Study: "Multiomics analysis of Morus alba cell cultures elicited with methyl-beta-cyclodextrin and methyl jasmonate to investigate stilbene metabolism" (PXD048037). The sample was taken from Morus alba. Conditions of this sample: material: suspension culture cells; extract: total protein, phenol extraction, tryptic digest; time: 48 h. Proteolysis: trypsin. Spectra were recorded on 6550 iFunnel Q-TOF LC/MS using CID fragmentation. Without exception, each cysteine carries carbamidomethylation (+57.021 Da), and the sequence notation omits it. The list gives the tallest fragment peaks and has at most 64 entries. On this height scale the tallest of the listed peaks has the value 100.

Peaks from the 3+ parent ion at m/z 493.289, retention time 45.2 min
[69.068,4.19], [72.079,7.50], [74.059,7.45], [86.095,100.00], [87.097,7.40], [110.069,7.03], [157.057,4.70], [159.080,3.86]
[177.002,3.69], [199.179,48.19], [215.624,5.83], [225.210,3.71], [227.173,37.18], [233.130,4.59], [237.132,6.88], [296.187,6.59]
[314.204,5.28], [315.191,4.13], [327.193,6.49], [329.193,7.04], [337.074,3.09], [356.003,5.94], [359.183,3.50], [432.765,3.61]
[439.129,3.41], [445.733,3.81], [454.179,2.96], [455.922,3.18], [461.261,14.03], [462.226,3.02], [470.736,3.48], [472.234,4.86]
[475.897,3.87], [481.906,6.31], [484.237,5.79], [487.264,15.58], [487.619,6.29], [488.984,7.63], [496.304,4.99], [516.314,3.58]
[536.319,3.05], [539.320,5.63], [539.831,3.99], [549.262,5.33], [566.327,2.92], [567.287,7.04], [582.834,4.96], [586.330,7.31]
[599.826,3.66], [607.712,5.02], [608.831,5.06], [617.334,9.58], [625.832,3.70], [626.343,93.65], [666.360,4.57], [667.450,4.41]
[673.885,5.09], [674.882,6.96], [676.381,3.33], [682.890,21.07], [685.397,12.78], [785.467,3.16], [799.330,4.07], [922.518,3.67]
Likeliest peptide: ILSSGVHVVVGTPGR
Reliability: high
Not ruled out: none
Modifications: none
Intensity explained: 72%
Bonds covered: 10 of 14
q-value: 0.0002
Neutral mass: 1476.845 Da
Stretches of unproven order: G5-V6, H7-V8, P13-R15
Ions assigned:
m/z 329.193: y3
m/z 215.624: y4^2+
m/z 487.264: y5
m/z 586.330: y6
m/z 685.397: y7
m/z 461.261: y9^2+
m/z 539.320: y11^2+
m/z 582.834: y12^2+
m/z 626.343: y13^2+
m/z 682.890: y14^2+
m/z 227.173: b2
m/z 314.204: b3
m/z 496.304: b10^2+
m/z 617.334: y13-H2O^2+
m/z 673.885: y14-H2O^2+
m/z 676.381: b7-H2O
m/z 566.327: b12-H2O^2+
m/z 199.179: a2
m/z 487.619: precursor-NH3^3+
m/z 237.132: int VH
m/z 72.079: V immonium
m/z 74.059: T immonium
m/z 86.095: L/I immonium
m/z 110.069: H immonium
m/z 87.097: L/I immonium isotope